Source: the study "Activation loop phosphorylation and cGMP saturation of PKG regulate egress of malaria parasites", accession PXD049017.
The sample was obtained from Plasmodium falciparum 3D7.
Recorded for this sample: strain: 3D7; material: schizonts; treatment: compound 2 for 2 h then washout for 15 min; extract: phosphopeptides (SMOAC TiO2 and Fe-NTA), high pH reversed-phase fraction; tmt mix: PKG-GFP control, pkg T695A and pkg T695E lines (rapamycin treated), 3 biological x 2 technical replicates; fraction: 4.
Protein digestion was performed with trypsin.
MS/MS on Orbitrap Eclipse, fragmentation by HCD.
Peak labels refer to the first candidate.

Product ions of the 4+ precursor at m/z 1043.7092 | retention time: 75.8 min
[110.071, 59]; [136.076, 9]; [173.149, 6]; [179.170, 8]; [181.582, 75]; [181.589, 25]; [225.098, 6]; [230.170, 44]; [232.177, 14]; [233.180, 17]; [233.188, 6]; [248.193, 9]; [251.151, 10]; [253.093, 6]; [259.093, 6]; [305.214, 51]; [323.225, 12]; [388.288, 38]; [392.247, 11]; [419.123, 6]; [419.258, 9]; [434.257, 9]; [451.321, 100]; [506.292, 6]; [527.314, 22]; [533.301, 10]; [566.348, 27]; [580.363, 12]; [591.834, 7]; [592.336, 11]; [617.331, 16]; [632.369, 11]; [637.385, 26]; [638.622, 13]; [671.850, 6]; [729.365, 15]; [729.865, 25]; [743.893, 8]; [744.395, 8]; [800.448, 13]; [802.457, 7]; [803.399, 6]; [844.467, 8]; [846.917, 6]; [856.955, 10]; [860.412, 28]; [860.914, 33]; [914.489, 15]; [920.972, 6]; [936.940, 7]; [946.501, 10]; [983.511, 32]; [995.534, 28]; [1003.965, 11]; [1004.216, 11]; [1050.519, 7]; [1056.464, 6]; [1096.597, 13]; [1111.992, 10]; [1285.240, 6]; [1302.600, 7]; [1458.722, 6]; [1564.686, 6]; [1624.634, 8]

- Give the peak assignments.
  110.071 imm. H | 136.076 imm. Y | 305.214 intact tag | 392.247 b1 | 419.123 internal C[Carbamidomethyl]EE | 451.321 y1 | 506.292 b2 | 527.314 b4++ | 566.348 y2 | 591.834 b5++ | 592.336 b5++ iso1 | 617.331 y8-H3PO4++ | 637.385 y3 | 671.850 b6++ | 729.365 b7++ | 729.865 b7++ iso1 | 800.448 y4 | 860.412 b9++ | 860.914 b9++ iso1 | 914.489 y5 | 983.511 y6-H3PO4 | 1096.597 y7-H3PO4

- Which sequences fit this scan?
  [TMTpro]-SNK[TMTpro]DEC[Carbamidomethyl]DFDM[Oxidation]C[Carbamidomethyl]EEVNNNDHLS[Phospho]NYADK[TMTpro] - very strong, 99%

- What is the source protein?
  Reticulocyte-binding protein homolog 2b (RH2b, C0H5F4), residues 3213 to 3238.

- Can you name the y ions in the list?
  y1, y2, y3, y4 and y5.